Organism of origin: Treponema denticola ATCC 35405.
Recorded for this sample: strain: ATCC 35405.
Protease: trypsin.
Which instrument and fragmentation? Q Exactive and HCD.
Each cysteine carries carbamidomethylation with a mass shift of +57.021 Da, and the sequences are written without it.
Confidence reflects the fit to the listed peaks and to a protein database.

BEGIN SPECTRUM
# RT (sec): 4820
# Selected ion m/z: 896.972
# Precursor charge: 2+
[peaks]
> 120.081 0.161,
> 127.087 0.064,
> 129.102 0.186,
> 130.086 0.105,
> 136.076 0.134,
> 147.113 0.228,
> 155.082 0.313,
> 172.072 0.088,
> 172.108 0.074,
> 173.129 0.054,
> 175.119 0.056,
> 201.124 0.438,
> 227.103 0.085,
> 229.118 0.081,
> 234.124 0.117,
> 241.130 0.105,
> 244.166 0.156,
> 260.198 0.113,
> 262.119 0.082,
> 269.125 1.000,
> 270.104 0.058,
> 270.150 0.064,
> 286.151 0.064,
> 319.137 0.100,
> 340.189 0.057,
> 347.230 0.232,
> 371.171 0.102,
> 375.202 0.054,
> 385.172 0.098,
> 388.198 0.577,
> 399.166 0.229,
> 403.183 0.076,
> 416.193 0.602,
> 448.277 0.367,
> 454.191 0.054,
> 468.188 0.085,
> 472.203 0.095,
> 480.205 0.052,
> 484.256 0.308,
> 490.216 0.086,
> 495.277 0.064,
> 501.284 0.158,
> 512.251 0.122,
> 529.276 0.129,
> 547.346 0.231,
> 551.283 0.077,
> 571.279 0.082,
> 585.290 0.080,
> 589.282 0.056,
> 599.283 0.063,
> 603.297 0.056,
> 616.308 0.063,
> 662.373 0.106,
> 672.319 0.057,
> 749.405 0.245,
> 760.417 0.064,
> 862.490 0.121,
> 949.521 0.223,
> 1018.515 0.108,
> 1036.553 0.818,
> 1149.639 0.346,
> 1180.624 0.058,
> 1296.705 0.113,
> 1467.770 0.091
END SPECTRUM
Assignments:
147.113 → y1 +K
260.198 → y2 +L
347.230 → y3 +S
448.277 → y4 +T
547.346 → y5 +V
662.373 → y6 +D
749.405 → y7 +S
862.490 → y8 +L
949.521 → y9 +S
1036.553 → y10 +S
1149.639 → y11 +I
1296.705 → y12 +F
1467.770 → y14 +GN
229.118 → b2 +DL
129.102 → y1-H2O
130.086 → y1-NH3
480.205 → b5-NH3
201.124 → a2
269.125 → internal PGN
375.202 → internal NFI
403.183 → internal SLSD
416.193 → internal PGNF
529.276 → internal PGNFI
616.308 → internal PGNFIS
120.081 → imm(F)
First choice: DLPGNFISSLSDVTSLK (0.99)
Modified residues: none
Bonds covered: 14 of 16
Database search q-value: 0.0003
Observed mass: 1791.929 Da
Stretches of unproven order: D1-L2, G4-N5